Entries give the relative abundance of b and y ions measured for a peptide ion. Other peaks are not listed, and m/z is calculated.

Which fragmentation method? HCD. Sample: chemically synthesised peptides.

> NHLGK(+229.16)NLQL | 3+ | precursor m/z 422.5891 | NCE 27
132.1019 / 0.25 y1
252.1091 / 0.27 b2
260.1605 / 0.03 y2
365.1932 / 0.10 b3
390.2399 / 0.20 b5++
447.2614 / 1.00 b6++
503.8034 / 0.67 b7++
567.8327 / 0.27 b8++

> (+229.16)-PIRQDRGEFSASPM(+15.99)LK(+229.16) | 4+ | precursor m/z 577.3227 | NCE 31
245.1835 / 0.02 y2++
318.7012 / 0.06 y3++
367.2276 / 1.00 y4++
376.2757 / 0.85 y1
394.5578 / 0.04 b8+++
410.7436 / 0.06 y5++
420.2505 / 0.07 b5++
472.5913 / 0.12 b10+++
489.3598 / 0.95 y2
496.2703 / 0.22 b11+++
498.3010 / 0.03 b6++
525.2810 / 0.61 b12+++
591.3331 / 0.06 b8++
606.6437 / 0.10 b14+++
636.3952 / 0.24 y3
664.8672 / 0.03 b9++
708.3833 / 0.12 b10++
733.4479 / 0.13 y4
743.9019 / 0.24 b11++
787.4178 / 0.75 b12++
839.4937 / 0.05 b5
909.4619 / 0.04 b14++

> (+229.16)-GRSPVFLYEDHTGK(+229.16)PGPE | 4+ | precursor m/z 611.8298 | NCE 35
148.0604 / 0.02 y1
222.1500 / 0.09 b2++
245.1132 / 0.74 y2
265.6660 / 0.08 b3++
302.1347 / 0.27 y3
363.7266 / 0.04 b5++
399.1874 / 0.72 y4
437.2608 / 0.11 b6++
443.2928 / 0.03 b2
457.7609 / 0.03 y7++
493.8029 / 0.18 b7++
510.9349 / 0.19 b11+++
526.2903 / 0.08 y8++
544.6175 / 0.09 b12+++
563.6246 / 0.05 b13+++
575.3345 / 0.18 b8++
583.8038 / 0.03 y9++
639.8558 / 0.22 b9++
682.7106 / 0.37 b14+++
697.3693 / 1.00 b10++
726.4460 / 0.03 b5
729.8568 / 0.03 y11++
734.0687 / 0.02 b16+++
756.4453 / 0.05 y5
765.8987 / 0.06 b11++
786.3988 / 0.02 y12++
813.4668 / 0.14 y6
844.9333 / 0.04 b13++
859.9330 / 0.01 y13++
873.5144 / 0.02 b6
914.5145 / 0.09 y7
986.5984 / 0.02 b7
1393.7313 / 0.01 b10

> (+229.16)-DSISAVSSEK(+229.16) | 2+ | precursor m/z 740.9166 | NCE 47
345.1971 / 0.96 b1
376.2757 / 0.42 y1
432.2292 / 1.00 b2
505.3183 / 0.13 y2
545.3132 / 0.46 b3
592.3503 / 0.15 y3
632.3453 / 0.84 b4
679.3824 / 0.28 y4
703.3824 / 0.52 b5
778.4508 / 0.08 y5
802.4508 / 0.16 b6
849.4879 / 0.06 y6
889.4828 / 0.07 b7
936.5200 / 0.09 y7
976.5148 / 0.03 b8

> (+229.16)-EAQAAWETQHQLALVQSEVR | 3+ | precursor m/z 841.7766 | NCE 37
175.1190 / 0.20 y1
274.1874 / 0.25 y2
359.2128 / 0.12 b1
403.2299 / 0.02 y3
430.2499 / 0.09 b2
490.2620 / 0.07 y4
558.3085 / 0.25 b3
618.3206 / 0.17 y5
629.3456 / 0.36 b4
640.3595 / 0.08 y11++
691.3386 / 0.15 b10++
700.3827 / 1.00 b5
717.3890 / 0.21 y6
754.9126 / 0.02 y13++
755.3678 / 0.29 b11++
811.9099 / 0.12 b12++
819.4339 / 0.02 y14++
830.4730 / 0.27 y7
847.4284 / 0.14 b13++
886.4620 / 0.33 b6
901.5101 / 0.50 y8
903.9705 / 0.05 b14++
912.4736 / 0.01 y15++
953.5046 / 0.02 b15++
1014.5942 / 0.58 y9
1017.5339 / 0.03 b16++
1116.5522 / 0.15 b8
1142.6528 / 0.45 y10
1244.6108 / 0.22 b9
1279.7117 / 0.21 y11
1381.6698 / 0.02 b10
1407.7703 / 0.04 y12
1508.8180 / 0.05 y13
1637.8606 / 0.03 y14

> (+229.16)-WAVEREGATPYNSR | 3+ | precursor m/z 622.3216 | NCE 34
175.1190 / 0.57 y1
262.1510 / 0.10 y2
270.1323 / 0.01 y4++
318.6586 / 0.28 y5++
369.1825 / 0.08 y6++
376.1939 / 0.11 y3
416.2495 / 0.25 b1
436.2530 / 0.36 b5++
487.2866 / 0.46 b2
500.7743 / 0.11 b6++
529.2850 / 0.08 b7++
539.2573 / 0.14 y4
564.8036 / 0.20 b8++
575.7836 / 0.50 y10++
586.3550 / 0.52 b3
615.3275 / 1.00 b9++
636.3100 / 1.00 y5
640.3049 / 0.06 y11++
663.8538 / 0.04 b10++
689.8391 / 0.09 y12++
715.3976 / 0.38 b4
725.3577 / 0.42 y13++
737.3577 / 0.22 y6
745.3855 / 0.36 b11++
802.4069 / 0.30 b12++
808.3948 / 0.08 y7
845.9230 / 0.28 b13++
865.4163 / 0.34 y8
994.4589 / 0.20 y9
1229.6476 / 0.02 b9

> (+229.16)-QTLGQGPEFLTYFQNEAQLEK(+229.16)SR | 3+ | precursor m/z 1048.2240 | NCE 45
120.0811 / 0.88 Imm-F
175.1190 / 0.23 y1
262.1510 / 0.09 y2
310.2081 / 0.05 y3++
358.2288 / 0.77 b1
459.2765 / 0.81 b2
530.8193 / 0.05 y7++
572.3605 / 0.57 b3
619.4089 / 0.21 y3
629.3820 / 0.64 b4
748.4515 / 0.10 y4
757.4406 / 0.90 b5
814.4620 / 1.00 b6
861.5355 / 0.07 y5
911.5148 / 0.04 b7
1040.5574 / 0.54 b8
1060.6312 / 0.24 y7
1187.6259 / 0.15 b9
1189.6738 / 0.07 y8
1303.7168 / 0.13 y9
1578.8438 / 0.08 y11

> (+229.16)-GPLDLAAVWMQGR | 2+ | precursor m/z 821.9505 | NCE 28
175.1190 / 0.20 y1
287.1917 / 0.25 b1
497.3285 / 0.12 b3
612.3555 / 1.00 b4
677.3188 / 0.12 y5
725.4395 / 0.14 b5
776.3872 / 0.10 y6
796.4766 / 0.10 b6
847.4243 / 0.13 y7
867.5137 / 0.23 b7
918.4614 / 0.18 y8
966.5822 / 0.40 b8
1031.5455 / 0.80 y9
1146.5724 / 0.12 y10
1152.6615 / 0.14 b9
1356.7092 / 0.25 y12

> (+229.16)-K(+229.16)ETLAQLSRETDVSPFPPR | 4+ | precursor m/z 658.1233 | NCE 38
175.1190 / 0.73 y1
294.2177 / 0.18 b1++
358.7390 / 0.27 b2++
369.2245 / 0.36 y3
409.2628 / 0.18 b3++
465.8049 / 0.18 b4++
501.3234 / 0.18 b5++
565.3527 / 0.45 b6++
611.0157 / 1.00 b12+++
613.3456 / 0.36 y5
621.8947 / 0.18 b7++
644.0385 / 0.18 b13+++
665.4108 / 0.09 b8++
673.0492 / 0.45 b14+++
700.3777 / 0.27 y6
799.4461 / 0.55 y7
814.9232 / 0.09 y14++
819.1248 / 0.09 b18+++
850.4418 / 0.09 y15++
906.9838 / 0.09 y16++
916.0199 / 0.09 b12++
1009.0701 / 0.09 b14++

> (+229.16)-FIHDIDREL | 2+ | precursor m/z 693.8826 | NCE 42
132.1019 / 0.03 y1
261.1445 / 0.02 y2
371.7079 / 0.83 b4++
377.2386 / 1.00 b1
417.2456 / 0.83 y3
428.2499 / 0.03 b5++
449.2249 / 0.04 y7++
485.7634 / 0.18 b6++
490.3227 / 0.65 b2
532.2725 / 0.34 y4
563.8140 / 0.05 b7++
627.3816 / 0.18 b3
645.3566 / 0.60 y5
742.4086 / 0.49 b4
760.3835 / 0.14 y6
855.4926 / 0.05 b5
897.4424 / 0.19 y7
970.5195 / 0.09 b6
1010.5266 / 0.11 y8

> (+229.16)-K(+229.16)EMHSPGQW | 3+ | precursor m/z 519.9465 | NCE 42
205.0972 / 0.15 y1
294.2177 / 0.04 b1++
333.1557 / 0.01 y2
358.7390 / 0.62 b2++
424.2592 / 0.81 b3++
487.2299 / 0.03 y4
492.7887 / 1.00 b4++
536.3047 / 0.63 b5++
584.8311 / 0.08 b6++
587.4281 / 0.10 b1
613.3418 / 0.16 b7++
677.3711 / 0.02 b8++
716.4707 / 0.25 b2
847.5112 / 0.21 b3
984.5701 / 0.06 b4
1071.6022 / 0.04 b5

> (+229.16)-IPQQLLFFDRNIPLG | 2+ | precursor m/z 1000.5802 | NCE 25
286.1761 / 0.18 y3
343.2543 / 1.00 b1
399.2602 / 0.01 y4
440.3070 / 0.01 b2
568.3656 / 0.03 b3
669.4042 / 0.18 y6
696.4242 / 0.03 b4
744.4323 / 0.02 b10++
784.4312 / 0.02 y7
801.4537 / 0.05 b11++
809.5082 / 0.04 b5
829.4567 / 0.23 y14++
857.9957 / 0.41 b12++
906.5221 / 0.04 b13++
922.5923 / 0.03 b6
931.4996 / 0.04 y8
963.0641 / 0.10 b14++
1069.6608 / 0.03 b7
1078.5680 / 0.04 y9
1191.6521 / 0.02 y10
1304.7361 / 0.02 y11
1331.7561 / 0.06 b9
1657.9060 / 0.17 y14